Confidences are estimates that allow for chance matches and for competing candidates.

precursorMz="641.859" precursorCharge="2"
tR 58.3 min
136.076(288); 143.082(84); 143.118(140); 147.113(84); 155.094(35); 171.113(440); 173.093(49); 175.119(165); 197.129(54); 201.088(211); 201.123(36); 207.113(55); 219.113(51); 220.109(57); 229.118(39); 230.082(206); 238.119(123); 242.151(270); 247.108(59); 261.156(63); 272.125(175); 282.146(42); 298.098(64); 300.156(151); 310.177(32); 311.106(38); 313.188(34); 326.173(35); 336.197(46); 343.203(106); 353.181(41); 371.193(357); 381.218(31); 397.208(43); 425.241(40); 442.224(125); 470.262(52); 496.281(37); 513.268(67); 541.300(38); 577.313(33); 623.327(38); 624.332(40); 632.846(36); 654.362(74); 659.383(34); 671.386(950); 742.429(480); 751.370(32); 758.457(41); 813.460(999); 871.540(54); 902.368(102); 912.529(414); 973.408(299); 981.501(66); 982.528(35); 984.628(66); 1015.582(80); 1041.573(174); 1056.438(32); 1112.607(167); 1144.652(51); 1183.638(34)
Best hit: VAAEVAAPLSQAR
Confidence: 99%
Mods: none
Molecular formula: C55H95N17O18
Calculated mass: 1281.7041 Da
Cleavages seen: 8 of 12
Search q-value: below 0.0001
Peaks accounted for: 143.082 internal AA | 143.118 a2 | 171.113 b2 | 173.093 internal AE-CO | 175.119 y1 | 201.088 internal AE | 201.123 internal LS | 229.118 internal EV | 242.151 b3 | 272.125 internal AAE | 282.146 internal AEV-H2O | 300.156 internal AEV | 336.197 y6²⁺ | 353.181 b4-H2O | 371.193 b4 | 470.262 b5 | 541.300 b6 | 654.362 y6-NH3 | 671.386 y6 | 742.429 y7 | 813.460 y8 | 912.529 y9 | 1041.573 y10 | 1112.607 y11 | 1183.638 y12

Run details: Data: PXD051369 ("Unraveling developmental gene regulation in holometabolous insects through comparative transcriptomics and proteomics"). The sample material stems from Bombyx mori. Sample conditions: material: whole animal; time: pupa, day 3 post-pupation; stage: pupa. The peptides result from digestion with trypsin. Mass spectrometer: Orbitrap Exploris 480. Fragmentation method: HCD.